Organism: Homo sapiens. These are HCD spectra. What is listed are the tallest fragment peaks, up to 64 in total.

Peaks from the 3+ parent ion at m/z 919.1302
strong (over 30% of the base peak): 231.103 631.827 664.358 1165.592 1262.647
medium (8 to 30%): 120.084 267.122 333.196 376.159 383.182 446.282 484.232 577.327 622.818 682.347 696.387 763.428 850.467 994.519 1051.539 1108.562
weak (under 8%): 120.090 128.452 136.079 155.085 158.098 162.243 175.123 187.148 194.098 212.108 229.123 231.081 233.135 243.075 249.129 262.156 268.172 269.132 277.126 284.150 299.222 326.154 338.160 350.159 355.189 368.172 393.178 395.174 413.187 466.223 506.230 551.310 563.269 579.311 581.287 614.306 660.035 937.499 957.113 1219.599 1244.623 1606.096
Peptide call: ALKATLVESSTSGFTPGGGGSSVSMIASR
Match probability: 60%
Lower-ranked matches: none
Precursor neutral mass: 2754.369 Da
Interpreted peaks: 175.123 = y1, 262.156 = y2, 333.196 = y3, 446.282 = y4, 577.327 = y5, 664.358 = y6, 763.428 = y7, 850.467 = y8, 937.499 = y9, 994.519 = y10, 1051.539 = y11, 1108.562 = y12, 1165.592 = y13, 1262.647 = y14, 631.827 = y14^2, 682.347 = y15^2, 158.098 = y1-NH3, 1244.623 = y14-H2O, 622.818 = y14-H2O^2, 120.084 = F immonium